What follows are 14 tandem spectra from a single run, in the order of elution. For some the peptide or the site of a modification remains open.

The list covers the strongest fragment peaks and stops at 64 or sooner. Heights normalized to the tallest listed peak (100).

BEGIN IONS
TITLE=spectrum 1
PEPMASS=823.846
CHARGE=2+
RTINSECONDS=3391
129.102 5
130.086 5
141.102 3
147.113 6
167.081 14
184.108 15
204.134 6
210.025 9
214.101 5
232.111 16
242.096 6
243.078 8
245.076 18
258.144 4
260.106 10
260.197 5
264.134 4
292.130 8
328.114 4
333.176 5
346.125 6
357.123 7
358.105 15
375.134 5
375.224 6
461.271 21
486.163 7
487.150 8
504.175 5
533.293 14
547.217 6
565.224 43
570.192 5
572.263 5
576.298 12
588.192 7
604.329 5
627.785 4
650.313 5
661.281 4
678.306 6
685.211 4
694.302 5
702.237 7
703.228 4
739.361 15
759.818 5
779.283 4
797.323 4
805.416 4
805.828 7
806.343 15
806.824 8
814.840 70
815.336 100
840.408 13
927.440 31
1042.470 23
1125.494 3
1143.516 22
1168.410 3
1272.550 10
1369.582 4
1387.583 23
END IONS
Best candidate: QMDETDSTYDKE(+57.02)K
Estimated probability: 0.40
Competing matches: QMDETDSTYDK(+57.02)EK [0.35]; other [0.25]
Same sequence; the site is what is uncertain.
Measured neutral mass: 1645.677 Da
Ion assignments for the first candidate: y1+ at 147.113; y2+ at 333.176; y3+ at 461.271; y4+ at 576.298; y5+ at 739.361; y6+ at 840.408; y7+ at 927.440; y8+ at 1042.470; y9+ at 1143.516; y9++ at 572.263; y10+ at 1272.550; y11+ at 1387.583; y11++ at 694.302; y12++ at 759.818; b2+ at 260.106; b3+ at 375.134; b4+ at 504.175; y1-H2O+ at 129.102; y1-NH3+ at 130.086; y11-H2O+ at 1369.582; b2-H2O+ at 242.096; b2-NH3+ at 243.078; b3-H2O+ at 357.123; b3-NH3+ at 358.105; b4-H2O+ at 486.163; b4-NH3+ at 487.150; b5-NH3+ at 588.192; b6-H2O+ at 702.237; b6-NH3+ at 703.228; b10-H2O+ at 1168.410; a2+ at 232.111; prec-H2O++ at 814.840; prec-NH3++ at 815.336; DE internal at 245.076; DET-H2O internal at 328.114; DET internal at 346.125

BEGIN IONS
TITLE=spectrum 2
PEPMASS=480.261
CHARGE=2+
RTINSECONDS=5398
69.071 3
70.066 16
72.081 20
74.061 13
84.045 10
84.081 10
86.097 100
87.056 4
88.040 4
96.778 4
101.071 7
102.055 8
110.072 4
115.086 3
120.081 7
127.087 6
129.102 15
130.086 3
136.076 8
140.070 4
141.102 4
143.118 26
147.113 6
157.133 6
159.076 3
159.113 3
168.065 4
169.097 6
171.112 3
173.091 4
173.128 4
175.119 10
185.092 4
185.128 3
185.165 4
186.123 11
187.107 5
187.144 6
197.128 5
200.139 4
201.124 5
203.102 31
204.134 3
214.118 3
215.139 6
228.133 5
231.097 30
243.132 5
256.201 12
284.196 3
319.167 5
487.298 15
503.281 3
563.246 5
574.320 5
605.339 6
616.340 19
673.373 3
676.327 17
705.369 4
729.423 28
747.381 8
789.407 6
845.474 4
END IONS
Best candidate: TELEAQLR
Estimated probability: 0.95
Competing matches: -
Modified residues: none | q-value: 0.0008 | Measured neutral mass: 958.507 Da | Specificity: one end was not made by the enzyme
Ion assignments: y1+ at 175.119; y4+ at 487.298; y5+ at 616.340; y6+ at 729.423; b2+ at 231.097; a1+ at 74.061; a2+ at 203.102; EL-CO internal at 215.139; EL internal at 243.132; immonium E-H2O at 84.045; immonium L/I at 86.097; immonium Q at 101.071; immonium E at 102.055

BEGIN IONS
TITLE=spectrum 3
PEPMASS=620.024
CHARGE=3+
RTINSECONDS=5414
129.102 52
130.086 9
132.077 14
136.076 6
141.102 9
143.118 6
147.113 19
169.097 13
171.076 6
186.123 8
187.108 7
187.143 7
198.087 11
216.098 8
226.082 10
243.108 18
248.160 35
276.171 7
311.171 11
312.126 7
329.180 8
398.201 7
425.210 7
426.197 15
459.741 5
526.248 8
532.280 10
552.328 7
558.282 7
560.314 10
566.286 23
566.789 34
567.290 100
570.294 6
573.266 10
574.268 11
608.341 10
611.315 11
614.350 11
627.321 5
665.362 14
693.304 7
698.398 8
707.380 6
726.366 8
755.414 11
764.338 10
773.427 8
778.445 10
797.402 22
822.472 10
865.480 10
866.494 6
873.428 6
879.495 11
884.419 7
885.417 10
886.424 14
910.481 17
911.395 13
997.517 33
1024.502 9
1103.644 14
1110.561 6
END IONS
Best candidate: KGQAGQK(+57.02)PALTIGEFKK
Estimated probability: 0.35
Competing matches: K(+57.02)GQAGQKPALTIGEFKK [0.15]; KGQAGQKPALTIGEFK(+57.02)K [0.15]; KGQAGQKPALTIGE(+57.02)FKK [0.05]; other [0.30]
Same sequence; the site is what is uncertain.
Measured neutral mass: 1857.050 Da
Ion assignments for the first candidate: y1+ at 147.113; y5+ at 608.341; y7+ at 822.472; y10+ at 1103.644; y10++ at 552.328; y16++ at 865.480; b2+ at 186.123; b6+ at 570.294; b7+ at 755.414; y1-H2O+ at 129.102; y1-NH3+ at 130.086; b2-NH3+ at 169.097; b5-NH3+ at 425.210; b11-H2O++ at 560.314; prec-NH3+++ at 614.350

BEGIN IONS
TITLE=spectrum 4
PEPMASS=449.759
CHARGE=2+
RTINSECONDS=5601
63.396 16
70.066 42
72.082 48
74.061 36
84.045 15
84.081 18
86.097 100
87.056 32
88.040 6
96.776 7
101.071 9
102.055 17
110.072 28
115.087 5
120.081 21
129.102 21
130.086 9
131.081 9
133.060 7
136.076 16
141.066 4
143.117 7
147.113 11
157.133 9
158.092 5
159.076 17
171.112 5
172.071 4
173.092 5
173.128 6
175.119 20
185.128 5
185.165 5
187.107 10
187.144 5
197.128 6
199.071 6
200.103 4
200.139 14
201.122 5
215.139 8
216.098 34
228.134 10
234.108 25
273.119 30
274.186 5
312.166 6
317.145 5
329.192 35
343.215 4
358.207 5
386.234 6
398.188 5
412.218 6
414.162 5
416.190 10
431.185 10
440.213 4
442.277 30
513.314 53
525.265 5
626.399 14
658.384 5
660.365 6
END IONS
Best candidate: TGNLALPGR
Estimated probability: 0.99
Competing matches: -
Modified residues: none | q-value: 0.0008 | Measured neutral mass: 897.503 Da | Specificity: one end was not made by the enzyme
Ion assignments: y1+ at 175.119; y3+ at 329.192; y4+ at 442.277; y5+ at 513.314; y6+ at 626.399; b2+ at 159.076; b3+ at 273.119; y1-NH3+ at 158.092; y3-NH3+ at 312.166; b2-H2O+ at 141.066; b5-NH3+ at 440.213; a1+ at 74.061; a2+ at 131.081; LA-CO internal at 157.133; GN internal at 172.071; LA internal at 185.128; NL-CO internal at 200.139; NL internal at 228.134; immonium P at 70.066; immonium L/I at 86.097; immonium N at 87.056

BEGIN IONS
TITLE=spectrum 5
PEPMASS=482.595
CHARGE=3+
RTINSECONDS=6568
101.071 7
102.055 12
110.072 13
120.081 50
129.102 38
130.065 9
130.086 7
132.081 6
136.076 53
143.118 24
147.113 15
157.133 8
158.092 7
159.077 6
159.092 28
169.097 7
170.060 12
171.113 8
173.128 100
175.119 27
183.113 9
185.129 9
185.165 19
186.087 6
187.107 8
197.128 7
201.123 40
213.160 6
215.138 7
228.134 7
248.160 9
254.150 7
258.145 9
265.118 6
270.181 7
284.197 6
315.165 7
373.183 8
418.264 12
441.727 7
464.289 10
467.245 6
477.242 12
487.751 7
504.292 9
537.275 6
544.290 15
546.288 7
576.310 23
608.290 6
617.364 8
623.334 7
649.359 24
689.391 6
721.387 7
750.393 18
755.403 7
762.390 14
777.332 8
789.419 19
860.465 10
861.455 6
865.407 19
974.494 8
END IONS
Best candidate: SLASLNAGDLSGK(+57.02)R
Estimated probability: 0.70
Competing matches: other [0.30]
Measured neutral mass: 1444.763 Da
Ion assignments: y1+ at 175.119; y4+ at 504.292; y5+ at 617.364; y7+ at 789.419; y8+ at 860.465; y9+ at 974.494; y9++ at 487.751; y10++ at 544.290; y12++ at 623.334; b2+ at 201.123; y1-NH3+ at 158.092; b2-H2O+ at 183.113; b3-H2O+ at 254.150; a2+ at 173.128; LSG internal at 258.145; SLN internal at 315.165

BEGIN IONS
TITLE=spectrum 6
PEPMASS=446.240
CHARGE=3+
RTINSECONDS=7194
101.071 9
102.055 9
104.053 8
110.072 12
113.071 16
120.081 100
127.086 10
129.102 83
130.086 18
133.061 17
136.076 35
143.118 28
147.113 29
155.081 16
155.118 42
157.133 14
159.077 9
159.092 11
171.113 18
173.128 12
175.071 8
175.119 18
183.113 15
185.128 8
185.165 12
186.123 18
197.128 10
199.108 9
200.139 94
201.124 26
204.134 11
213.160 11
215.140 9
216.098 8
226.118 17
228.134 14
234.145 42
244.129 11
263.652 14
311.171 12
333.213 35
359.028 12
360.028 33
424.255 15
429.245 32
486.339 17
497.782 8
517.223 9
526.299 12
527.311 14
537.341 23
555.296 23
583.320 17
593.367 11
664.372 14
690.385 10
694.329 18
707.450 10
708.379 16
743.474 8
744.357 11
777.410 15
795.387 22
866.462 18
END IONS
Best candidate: (+57.02)-GIDKASDFLVSK
Estimated probability: 0.70
Competing matches: other [0.30]
Measured neutral mass: 1335.698 Da
Ion assignments: y1+ at 147.113; y2+ at 234.145; y3+ at 333.213; y5+ at 593.367; y8+ at 866.462; y9++ at 497.782; y10++ at 555.296; b2+ at 228.134; b7+ at 744.357; y1-H2O+ at 129.102; y1-NH3+ at 130.086; y4-NH3++ at 215.140; y6-H2O+ at 690.385; y7-H2O+ at 777.410; a2+ at 200.139; immonium F at 120.081

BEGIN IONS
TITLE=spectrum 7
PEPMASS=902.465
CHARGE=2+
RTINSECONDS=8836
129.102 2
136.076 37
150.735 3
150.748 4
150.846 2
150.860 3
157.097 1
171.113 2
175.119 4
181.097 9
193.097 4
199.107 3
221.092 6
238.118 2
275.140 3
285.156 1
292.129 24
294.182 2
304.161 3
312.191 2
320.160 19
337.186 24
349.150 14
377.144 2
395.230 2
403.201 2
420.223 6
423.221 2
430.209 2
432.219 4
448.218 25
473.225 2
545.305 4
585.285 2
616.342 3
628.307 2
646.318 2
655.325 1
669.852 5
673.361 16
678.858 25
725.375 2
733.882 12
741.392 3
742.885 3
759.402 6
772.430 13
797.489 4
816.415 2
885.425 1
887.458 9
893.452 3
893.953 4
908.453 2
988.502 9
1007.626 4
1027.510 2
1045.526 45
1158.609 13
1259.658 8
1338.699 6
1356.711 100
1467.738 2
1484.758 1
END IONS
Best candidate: VGYQPTLGTDVGALQER
Estimated probability: 0.99
Competing matches: -
Modified residues: none | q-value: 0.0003 | Measured neutral mass: 1802.915 Da | Specificity: one end was not made by the enzyme
Ion assignments: y1+ at 175.119; y2+ at 304.161; y3+ at 432.219; y4+ at 545.305; y5+ at 616.342; y6+ at 673.361; y7+ at 772.430; y8+ at 887.458; y9+ at 988.502; y10+ at 1045.526; y11+ at 1158.609; y12+ at 1259.658; y13+ at 1356.711; y13++ at 678.858; y14+ at 1484.758; y14++ at 742.885; b2+ at 157.097; b3+ at 320.160; b4+ at 448.218; b6+ at 646.318; b7+ at 759.402; y10-H2O+ at 1027.510; y13-H2O+ at 1338.699; y13-H2O++ at 669.852; y14-NH3+ at 1467.738; y14-H2O++ at 733.882; b4-H2O+ at 430.209; b6-H2O+ at 628.307; b7-H2O+ at 741.392; a2+ at 129.102; a4+ at 420.223; prec-H2O++ at 893.452; prec-NH3++ at 893.953; LG internal at 171.113; PT-H2O internal at 181.097; GY-CO internal at 193.097; PT internal at 199.107; GY internal at 221.092; YQ internal at 292.129; PTL-H2O internal at 294.182; PTL internal at 312.191; GYQ internal at 349.150; PTLGTD internal at 585.285; immonium Y at 136.076

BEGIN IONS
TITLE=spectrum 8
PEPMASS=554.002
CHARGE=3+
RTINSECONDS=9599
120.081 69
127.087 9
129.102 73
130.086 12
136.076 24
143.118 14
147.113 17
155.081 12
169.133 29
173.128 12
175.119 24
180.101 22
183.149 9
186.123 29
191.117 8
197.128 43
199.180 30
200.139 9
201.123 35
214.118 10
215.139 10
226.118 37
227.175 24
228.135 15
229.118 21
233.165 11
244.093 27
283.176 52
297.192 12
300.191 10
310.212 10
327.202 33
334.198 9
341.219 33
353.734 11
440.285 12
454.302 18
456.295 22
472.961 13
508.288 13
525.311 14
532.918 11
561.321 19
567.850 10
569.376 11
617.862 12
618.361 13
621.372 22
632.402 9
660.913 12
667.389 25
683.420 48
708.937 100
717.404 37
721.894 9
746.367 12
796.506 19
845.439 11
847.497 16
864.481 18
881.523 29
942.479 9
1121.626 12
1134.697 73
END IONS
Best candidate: GSVPGKPGALLNIRPAL
Estimated probability: 0.90
Competing matches: -
Modified residues: none | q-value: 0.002 | Measured neutral mass: 1658.984 Da | Specificity: one end was not made by the enzyme
Ion assignments: y3+ at 300.191; y4+ at 456.295; y5+ at 569.376; y6+ at 683.420; y7+ at 796.506; y11+ at 1134.697; y11++ at 567.850; y14++ at 708.937; y14+++ at 472.961; b10+ at 864.481; b3-H2O+ at 226.118; b6-H2O+ at 508.288; PGK internal at 283.176; LLN internal at 341.219; LLNI internal at 454.302

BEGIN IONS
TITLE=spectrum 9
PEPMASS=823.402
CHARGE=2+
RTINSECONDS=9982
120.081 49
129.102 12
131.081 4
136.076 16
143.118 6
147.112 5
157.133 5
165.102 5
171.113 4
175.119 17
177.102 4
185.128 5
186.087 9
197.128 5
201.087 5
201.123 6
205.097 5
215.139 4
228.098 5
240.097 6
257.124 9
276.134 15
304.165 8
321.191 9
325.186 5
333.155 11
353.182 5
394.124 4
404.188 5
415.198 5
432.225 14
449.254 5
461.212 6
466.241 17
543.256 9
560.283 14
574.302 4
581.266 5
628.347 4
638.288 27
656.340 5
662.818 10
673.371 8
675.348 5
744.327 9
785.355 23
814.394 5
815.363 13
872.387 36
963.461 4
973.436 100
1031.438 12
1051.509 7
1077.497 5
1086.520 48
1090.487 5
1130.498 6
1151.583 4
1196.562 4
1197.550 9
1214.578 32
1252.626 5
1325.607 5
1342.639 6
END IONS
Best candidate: VGFQQITSFGDYQR
Estimated probability: 0.99
Competing matches: -
Modified residues: none | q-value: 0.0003 | Measured neutral mass: 1644.789 Da | Specificity: one end was not made by the enzyme
Ion assignments: y1+ at 175.119; y3+ at 466.241; y4+ at 581.266; y5+ at 638.288; y6+ at 785.355; y7+ at 872.387; y8+ at 973.436; y9+ at 1086.520; y10+ at 1214.578; y11+ at 1342.639; b3+ at 304.165; b4+ at 432.225; b5+ at 560.283; b6+ at 673.371; y10-H2O+ at 1196.562; y10-NH3+ at 1197.550; y11-H2O++ at 662.818; b4-NH3+ at 415.198; b5-NH3+ at 543.256; b6-NH3+ at 656.340; b12-H2O+ at 1325.607; a2+ at 129.102; prec-H2O++ at 814.394; GF-CO internal at 177.102; IT-H2O internal at 197.128; GF internal at 205.097; IT internal at 215.139; QQ internal at 257.124; FQ internal at 276.134; GFQ internal at 333.155; GFQQ internal at 461.212; immonium F at 120.081; immonium Y at 136.076

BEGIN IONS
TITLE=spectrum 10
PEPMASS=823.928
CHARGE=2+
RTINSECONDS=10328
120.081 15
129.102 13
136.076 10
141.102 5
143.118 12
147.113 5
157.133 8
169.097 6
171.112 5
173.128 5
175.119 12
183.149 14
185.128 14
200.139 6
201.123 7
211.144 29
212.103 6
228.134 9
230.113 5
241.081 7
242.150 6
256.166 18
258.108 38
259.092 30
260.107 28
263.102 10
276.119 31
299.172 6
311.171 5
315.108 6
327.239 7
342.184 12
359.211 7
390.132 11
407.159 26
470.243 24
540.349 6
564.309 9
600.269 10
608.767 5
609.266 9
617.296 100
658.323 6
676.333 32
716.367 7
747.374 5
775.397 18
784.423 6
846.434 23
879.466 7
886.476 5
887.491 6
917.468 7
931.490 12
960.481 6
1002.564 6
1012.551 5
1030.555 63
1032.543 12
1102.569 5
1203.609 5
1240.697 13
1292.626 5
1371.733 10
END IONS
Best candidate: IAAVGKDEFVPLMQE
Estimated probability: 0.99
Competing matches: -
Modified residues: none | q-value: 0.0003 | Measured neutral mass: 1645.841 Da | Specificity: one end was not made by the enzyme
Ion assignments: y2+ at 276.119; y3+ at 407.159; y5+ at 617.296; y6+ at 716.367; y11+ at 1292.626; b2+ at 185.128; b3+ at 256.166; b6+ at 540.349; b8+ at 784.423; b9+ at 931.490; b10+ at 1030.555; b11++ at 564.309; b12+ at 1240.697; b13+ at 1371.733; y2-H2O+ at 258.108; y2-NH3+ at 259.092; y3-NH3+ at 390.132; y5-NH3+ at 600.269; b10-H2O+ at 1012.551; a2+ at 157.133; a10+ at 1002.564; AV-CO internal at 143.118; AV internal at 171.112; PL-CO internal at 183.149; PL internal at 211.144; AVG internal at 228.134; AAV internal at 242.150; MQ internal at 260.107; AAVG internal at 299.172; PLM internal at 342.184; PLMQ internal at 470.243; immonium F at 120.081

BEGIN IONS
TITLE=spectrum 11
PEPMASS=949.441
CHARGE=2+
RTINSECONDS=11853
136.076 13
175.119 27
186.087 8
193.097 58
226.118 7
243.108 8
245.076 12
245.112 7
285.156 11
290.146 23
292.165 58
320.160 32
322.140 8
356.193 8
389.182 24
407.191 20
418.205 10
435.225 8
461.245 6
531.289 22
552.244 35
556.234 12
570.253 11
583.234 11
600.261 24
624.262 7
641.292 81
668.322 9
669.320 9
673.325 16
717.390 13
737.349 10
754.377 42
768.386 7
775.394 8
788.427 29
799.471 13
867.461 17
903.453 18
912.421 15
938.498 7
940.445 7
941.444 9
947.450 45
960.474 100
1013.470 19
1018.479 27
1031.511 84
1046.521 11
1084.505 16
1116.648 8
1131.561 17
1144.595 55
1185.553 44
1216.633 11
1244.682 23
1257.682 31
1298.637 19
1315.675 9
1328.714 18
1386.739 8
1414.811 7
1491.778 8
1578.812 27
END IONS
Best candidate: DELGNAITATGWLSSHPE
Estimated probability: 0.90
Competing matches: -
Modified residues: none | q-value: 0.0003 | Measured neutral mass: 1896.867 Da | Specificity: one end was not made by the enzyme
Ion assignments: y2+ at 245.112; y5+ at 556.234; y6+ at 669.320; y8+ at 912.421; y9+ at 1013.470; y10+ at 1084.505; y11+ at 1185.553; y12+ at 1298.637; b2+ at 245.076; b6+ at 600.261; b6-NH3+ at 583.234; prec-H2O++ at 940.445

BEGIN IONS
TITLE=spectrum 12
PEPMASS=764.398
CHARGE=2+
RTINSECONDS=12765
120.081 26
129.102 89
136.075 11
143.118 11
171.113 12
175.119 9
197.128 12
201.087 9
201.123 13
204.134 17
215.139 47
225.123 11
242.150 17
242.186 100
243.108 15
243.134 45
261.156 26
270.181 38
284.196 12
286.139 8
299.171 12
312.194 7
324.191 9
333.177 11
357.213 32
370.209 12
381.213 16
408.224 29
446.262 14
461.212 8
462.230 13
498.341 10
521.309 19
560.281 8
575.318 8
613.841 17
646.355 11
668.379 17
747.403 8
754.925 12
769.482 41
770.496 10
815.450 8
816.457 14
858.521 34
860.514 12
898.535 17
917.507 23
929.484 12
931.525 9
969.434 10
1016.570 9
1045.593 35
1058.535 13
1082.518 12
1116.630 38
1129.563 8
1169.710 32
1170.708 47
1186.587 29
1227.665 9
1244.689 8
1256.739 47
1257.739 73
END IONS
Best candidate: no reliable match
Measured neutral mass: 1526.781 Da

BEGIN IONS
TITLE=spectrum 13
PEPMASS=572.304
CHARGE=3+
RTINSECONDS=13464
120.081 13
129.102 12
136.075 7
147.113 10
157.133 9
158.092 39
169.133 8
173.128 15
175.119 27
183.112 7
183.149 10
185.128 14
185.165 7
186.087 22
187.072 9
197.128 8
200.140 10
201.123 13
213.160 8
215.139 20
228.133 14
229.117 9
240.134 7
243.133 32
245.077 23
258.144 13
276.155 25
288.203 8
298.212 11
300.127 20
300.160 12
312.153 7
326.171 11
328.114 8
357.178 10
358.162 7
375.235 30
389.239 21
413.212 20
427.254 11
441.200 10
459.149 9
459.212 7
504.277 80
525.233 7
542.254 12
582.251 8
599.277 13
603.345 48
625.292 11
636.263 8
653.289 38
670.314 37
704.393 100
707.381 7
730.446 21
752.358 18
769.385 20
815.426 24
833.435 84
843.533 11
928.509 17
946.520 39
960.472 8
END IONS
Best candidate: (+57.02)-GANLEGAVLETVESIR
Estimated probability: 0.70
Competing matches: other [0.30]
Measured neutral mass: 1713.890 Da
Ion assignments: y1+ at 175.119; y2+ at 288.203; y3+ at 375.235; y4+ at 504.277; y5+ at 603.345; y6+ at 704.393; y7+ at 833.435; y8+ at 946.520; b2+ at 186.087; b3+ at 300.127; b4+ at 413.212; b5+ at 542.254; b6+ at 599.277; b7+ at 670.314; b8+ at 769.385; y7-H2O+ at 815.426; y8-H2O+ at 928.509; b5-NH3+ at 525.233; b6-NH3+ at 582.251; b7-NH3+ at 653.289; b8-NH3+ at 752.358; a2+ at 158.092; TV-CO internal at 173.128; TV-H2O internal at 183.112; VL-CO internal at 185.165; EG internal at 187.072; NL-CO internal at 200.140; TV internal at 201.123; VL internal at 213.160; LE-CO internal at 215.139; NL internal at 228.133; VE internal at 229.117; LE internal at 243.133; NLE internal at 357.178

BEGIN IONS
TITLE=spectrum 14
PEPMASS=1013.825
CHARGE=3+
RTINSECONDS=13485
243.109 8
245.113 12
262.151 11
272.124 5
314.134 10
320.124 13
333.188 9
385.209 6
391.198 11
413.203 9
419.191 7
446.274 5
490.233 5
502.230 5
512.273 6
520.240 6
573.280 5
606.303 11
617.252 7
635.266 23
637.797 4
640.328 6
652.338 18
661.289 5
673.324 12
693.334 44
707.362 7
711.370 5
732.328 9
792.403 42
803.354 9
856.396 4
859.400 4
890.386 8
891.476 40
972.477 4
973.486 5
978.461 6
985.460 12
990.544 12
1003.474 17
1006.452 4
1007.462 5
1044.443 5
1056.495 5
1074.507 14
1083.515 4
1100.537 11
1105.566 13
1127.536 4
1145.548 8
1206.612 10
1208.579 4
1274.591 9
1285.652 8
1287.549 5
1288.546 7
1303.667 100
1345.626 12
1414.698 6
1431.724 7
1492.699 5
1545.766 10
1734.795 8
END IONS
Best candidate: FGDVTDPASIAAEAFNQPTDVVVSC(+57.02)LASR selected as M+2
Estimated probability: 0.99
Competing matches: -
Modified residues: carbamidomethylation on C25 | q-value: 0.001 | Measured neutral mass: 3038.453 Da (M+2 peak)
Ion assignments: y2+ at 262.151; y3+ at 333.188; y4+ at 446.274; y5+ at 606.303; y6+ at 693.334; y7+ at 792.403; y8+ at 891.476; y9+ at 990.544; y10+ at 1105.566; y11+ at 1206.612; y12+ at 1303.667; y12++ at 652.338; y13+ at 1431.724; y14+ at 1545.766; b3+ at 320.124; b4+ at 419.191; b5+ at 520.240; b6+ at 635.266; b8+ at 803.354; b9+ at 890.386; b10+ at 1003.474; b11+ at 1074.507; b12+ at 1145.548; b13+ at 1274.591; b14+ at 1345.626; b15+ at 1492.699; b17+ at 1734.795; y12-H2O+ at 1285.652; y13-NH3+ at 1414.698; y13-H2O++ at 707.362; b5-H2O+ at 502.230; b6-H2O+ at 617.252; b10-H2O+ at 985.460; b11-H2O+ at 1056.495; b12-H2O+ at 1127.536; a4+ at 391.198; NQ internal at 243.109; GDV internal at 272.124; TDP internal at 314.134; IAAE internal at 385.209; VTDP internal at 413.203; PTDVV internal at 512.273

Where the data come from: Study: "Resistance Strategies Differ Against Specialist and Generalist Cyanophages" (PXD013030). The study examines how naturally resistant marine Synechococcus cyanobacteria resist infection by specialist and generalist cyanophages, and whether resistance acts outside the cell (blocking entry) or inside it (arrest during infection). Proteomics was run on cyanobacterial cultures infected with cyanophages, plus an uninfected culture. Peptides were produced with trypsin as the protease. Measured on Q Exactive (HCD).